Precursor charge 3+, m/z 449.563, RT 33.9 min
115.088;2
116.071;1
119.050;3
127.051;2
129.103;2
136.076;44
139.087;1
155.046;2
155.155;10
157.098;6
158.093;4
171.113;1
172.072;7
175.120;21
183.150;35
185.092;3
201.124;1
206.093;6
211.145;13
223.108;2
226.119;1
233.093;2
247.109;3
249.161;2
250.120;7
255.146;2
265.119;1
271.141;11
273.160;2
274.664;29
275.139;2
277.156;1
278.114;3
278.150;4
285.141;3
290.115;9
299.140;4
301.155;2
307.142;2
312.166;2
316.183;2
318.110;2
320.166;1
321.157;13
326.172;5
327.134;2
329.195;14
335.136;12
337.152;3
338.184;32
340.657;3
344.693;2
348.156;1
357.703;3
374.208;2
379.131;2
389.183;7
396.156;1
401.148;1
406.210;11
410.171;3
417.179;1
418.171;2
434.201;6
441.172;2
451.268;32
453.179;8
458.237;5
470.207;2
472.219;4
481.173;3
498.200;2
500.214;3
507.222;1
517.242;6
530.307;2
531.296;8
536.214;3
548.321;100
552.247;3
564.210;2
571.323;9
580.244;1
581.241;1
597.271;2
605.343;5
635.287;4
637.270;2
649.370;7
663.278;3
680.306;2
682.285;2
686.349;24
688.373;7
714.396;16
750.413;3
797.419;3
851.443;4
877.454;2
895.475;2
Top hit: VGNYYTTPIYR
Match probability: 99%
Alternative assignments: none close
Explained intensity: 65% | Protein: Probable splicing factor YJU2B (YJU2B, P13994) | Organism: Homo sapiens | Precursor neutral mass: 1345.667 Da
Peak identities: 129.103 -> a2, 136.076 -> imm. Y, 139.087 -> b2-H2O, 157.098 -> b2, 158.093 -> y1-NH3, 172.072 -> internal GN, 175.120 -> y1, 183.150 -> internal PI-CO, 211.145 -> internal PI, 247.109 -> internal YT-H2O, 249.161 -> internal IY-CO, 250.120 -> internal NY-CO, 265.119 -> internal YT, 271.141 -> b3, 274.664 -> y4 2+, 277.156 -> internal IY, 278.114 -> internal NY, 299.140 -> internal YY-CO, 316.183 -> y5-H2O 2+, 321.157 -> y2-NH3, 327.134 -> internal YY, 335.136 -> internal GNY, 338.184 -> y2, 374.208 -> internal PIY, 406.210 -> a4, 417.179 -> b4-NH3, 434.201 -> b4, 451.268 -> y3, 498.200 -> internal GNYY, 530.307 -> y4-H2O, 531.296 -> y4-NH3, 548.321 -> y4, 580.244 -> b5-NH3, 597.271 -> b5, 649.370 -> y5, 680.306 -> b6-H2O, 750.413 -> y6, 895.475 -> y7-H2O

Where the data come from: The sample was obtained from Homo sapiens. The proteins had been digested by trypsin. Ions fragmented via HCD.